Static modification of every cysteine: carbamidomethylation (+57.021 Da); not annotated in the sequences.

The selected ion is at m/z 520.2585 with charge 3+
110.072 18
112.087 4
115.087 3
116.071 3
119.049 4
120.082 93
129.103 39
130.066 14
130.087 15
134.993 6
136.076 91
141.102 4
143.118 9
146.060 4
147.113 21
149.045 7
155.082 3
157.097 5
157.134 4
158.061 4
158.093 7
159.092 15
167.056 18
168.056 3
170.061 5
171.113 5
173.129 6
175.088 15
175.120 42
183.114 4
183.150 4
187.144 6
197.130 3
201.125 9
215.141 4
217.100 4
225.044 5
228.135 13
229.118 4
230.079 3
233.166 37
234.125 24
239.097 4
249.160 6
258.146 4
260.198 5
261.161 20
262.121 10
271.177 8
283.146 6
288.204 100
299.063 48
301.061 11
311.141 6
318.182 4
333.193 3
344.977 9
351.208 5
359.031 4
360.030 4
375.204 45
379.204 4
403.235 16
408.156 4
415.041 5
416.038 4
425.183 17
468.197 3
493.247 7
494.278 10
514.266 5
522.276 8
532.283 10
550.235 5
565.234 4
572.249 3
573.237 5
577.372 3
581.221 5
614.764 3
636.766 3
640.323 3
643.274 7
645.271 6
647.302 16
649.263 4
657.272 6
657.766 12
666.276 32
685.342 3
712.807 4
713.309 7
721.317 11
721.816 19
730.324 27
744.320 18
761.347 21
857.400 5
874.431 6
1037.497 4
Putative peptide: FINFYLNDEDIR, very strong, 99%
Precursor error: +4.7 ppm
Backbone bonds with an ion: 9 of 11
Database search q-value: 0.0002
Observed mass: 1557.754 Da
Order not fixed by the main ion series: F1-I2, D8-E9
What each peak is:
112.087 immonium R-NH3
120.082 immonium F
136.076 immonium Y
158.093 y1-NH3
175.120 y1
201.125 int DI-CO
228.135 int IN
229.118 int DI
230.079 int ND
233.166 a2
234.125 int NF-CO
261.161 b2
262.121 int NF
271.177 y2-NH3
283.146 int FY-CO
288.204 y2
311.141 int FY
375.204 b3
403.235 y3
425.183 int NFY
494.278 a4
514.266 y4-H2O
522.276 b4
647.302 y5
685.342 b5
744.320 y6-NH3
761.347 y6
857.400 y7-NH3
874.431 y7
1037.497 y8

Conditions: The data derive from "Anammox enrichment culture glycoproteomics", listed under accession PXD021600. Organisms in this study: Candidatus Kuenenia stuttgartensis and Candidatus Brocadia sapporoensis. Sample details: material: enrichment culture biomass. Proteins were subjected to digestion with trypsin. MS2 spectra: HCD, acquired on Q Exactive.